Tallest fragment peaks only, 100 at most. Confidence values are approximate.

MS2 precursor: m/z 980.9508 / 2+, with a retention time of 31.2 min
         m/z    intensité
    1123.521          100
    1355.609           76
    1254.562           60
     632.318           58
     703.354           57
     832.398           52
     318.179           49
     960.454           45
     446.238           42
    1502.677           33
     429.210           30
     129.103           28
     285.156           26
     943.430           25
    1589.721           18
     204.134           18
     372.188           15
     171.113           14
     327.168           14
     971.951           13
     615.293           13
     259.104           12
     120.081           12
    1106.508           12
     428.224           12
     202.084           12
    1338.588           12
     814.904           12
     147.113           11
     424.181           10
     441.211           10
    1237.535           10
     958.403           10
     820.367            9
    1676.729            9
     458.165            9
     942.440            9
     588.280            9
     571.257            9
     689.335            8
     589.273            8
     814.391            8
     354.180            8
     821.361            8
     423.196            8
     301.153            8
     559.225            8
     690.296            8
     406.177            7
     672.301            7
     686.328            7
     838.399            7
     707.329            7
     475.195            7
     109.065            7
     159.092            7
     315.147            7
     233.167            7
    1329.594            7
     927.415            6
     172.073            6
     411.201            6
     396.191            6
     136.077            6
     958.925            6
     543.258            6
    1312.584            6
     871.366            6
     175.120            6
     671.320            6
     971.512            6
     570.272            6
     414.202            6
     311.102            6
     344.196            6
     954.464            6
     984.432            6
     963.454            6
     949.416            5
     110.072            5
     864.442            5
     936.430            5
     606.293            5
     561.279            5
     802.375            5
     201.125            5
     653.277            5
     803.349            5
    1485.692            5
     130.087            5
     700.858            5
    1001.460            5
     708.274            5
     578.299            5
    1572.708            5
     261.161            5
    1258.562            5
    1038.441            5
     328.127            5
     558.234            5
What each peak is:
147.113 → y1
204.134 → y2
318.179 → y3
446.238 → y4
632.318 → y5
703.354 → y6
832.398 → y7
960.454 → y8
1123.521 → y9
1254.562 → y10
1355.609 → y11
1502.677 → y12
1589.721 → y13
1676.729 → y14
171.113 → b2
285.156 → b3
372.188 → b4
606.293 → b6
1329.594 → b12
129.103 → y1-H2O
130.087 → y1-NH3
301.153 → y3-NH3
428.224 → y4-H2O
429.210 → y4-NH3
615.293 → y5-NH3
686.328 → y6-NH3
814.391 → y7-H2O
942.440 → y8-H2O
943.430 → y8-NH3
1237.535 → y10-NH3
1338.588 → y11-NH3
354.180 → b4-H2O
441.211 → b5-H2O
588.280 → b6-H2O
689.335 → b7-H2O
820.367 → b8-H2O
821.361 → b8-NH3
344.196 → a4
578.299 → a6
971.951 → prec-H2O++
172.073 → int GN
202.084 → int NS
259.104 → int GNS
315.147 → int WQ
120.081 → imm(F)
136.077 → imm(Y)
159.092 → imm(W)
Ranking:
1. IGNSSFTMYQEAWQNGK (almost certain, 99%)
Elemental formula: C86H125N23O28S
Precursor error: +4.4 ppm
Bonds covered: 15 of 16
Source protein: Acyl-CoA thioester hydrolase (MMP0567, Q6LZQ7)
Order not fixed by the main ion series: I1-G2

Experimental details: The study covers Nitratidesulfovibrio vulgaris str. Hildenborough and Methanococcus maripaludis S2. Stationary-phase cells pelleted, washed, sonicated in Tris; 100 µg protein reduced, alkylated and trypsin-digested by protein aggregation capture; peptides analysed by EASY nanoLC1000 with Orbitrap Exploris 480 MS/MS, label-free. Conditions of this sample: treatment: monoculture; material: whole cells; medium: CCMA medium, anaerobic, 37 °C; time: stationary phase. The peptides result from digestion with trypsin. The fragmentation method was HCD, and the measurements were made on Orbitrap Exploris 480.